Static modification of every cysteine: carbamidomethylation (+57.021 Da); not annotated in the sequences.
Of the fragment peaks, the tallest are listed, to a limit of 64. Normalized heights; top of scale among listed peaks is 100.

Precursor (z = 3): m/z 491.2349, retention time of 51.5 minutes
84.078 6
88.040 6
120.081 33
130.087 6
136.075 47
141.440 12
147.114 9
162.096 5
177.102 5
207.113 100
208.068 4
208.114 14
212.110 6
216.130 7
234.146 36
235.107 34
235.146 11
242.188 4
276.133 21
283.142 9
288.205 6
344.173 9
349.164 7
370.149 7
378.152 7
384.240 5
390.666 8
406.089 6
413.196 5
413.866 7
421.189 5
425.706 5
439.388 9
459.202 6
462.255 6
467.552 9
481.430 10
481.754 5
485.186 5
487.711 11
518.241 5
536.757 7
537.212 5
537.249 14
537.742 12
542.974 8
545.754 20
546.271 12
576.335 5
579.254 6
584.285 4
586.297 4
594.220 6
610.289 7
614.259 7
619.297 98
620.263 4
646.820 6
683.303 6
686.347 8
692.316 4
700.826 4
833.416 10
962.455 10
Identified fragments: 207.113 a2; 619.297 y10²⁺; 136.075 Imm-Y; 234.146 y2; 235.107 b2; 120.081 Imm-F; 276.133 internal-FQ; 545.754 y9²⁺; 537.249 y9-NH3²⁺; 833.416 y7; 962.455 y8; 147.114 y1; 467.552 y11³⁺; 686.347 y6; 536.757 y9-H2O²⁺; 610.289 y10-H2O²⁺; 462.255 y4; 88.040 Imm-D; 130.087 y1-NH3; 700.826 y11²⁺; 692.316 y11-NH3²⁺
Top candidate: AYFQEFSHLDSK
Confidence: 99%
Also possible: -
PTMs: none
Calculated mass: 1470.6779 Da
Bonds covered: 9 of 11
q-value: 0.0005
Measured neutral mass: 1470.683 Da

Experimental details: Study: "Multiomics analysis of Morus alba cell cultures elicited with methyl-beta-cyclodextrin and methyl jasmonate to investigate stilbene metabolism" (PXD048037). Sample source (organism): Morus alba. Recorded for this sample: material: suspension culture cells; extract: total protein, phenol extraction, tryptic digest; treatment: control (unelicited); time: 24 h. Protease: trypsin. For these measurements the instrument was 6550 iFunnel Q-TOF LC/MS and fragmentation was done by CID.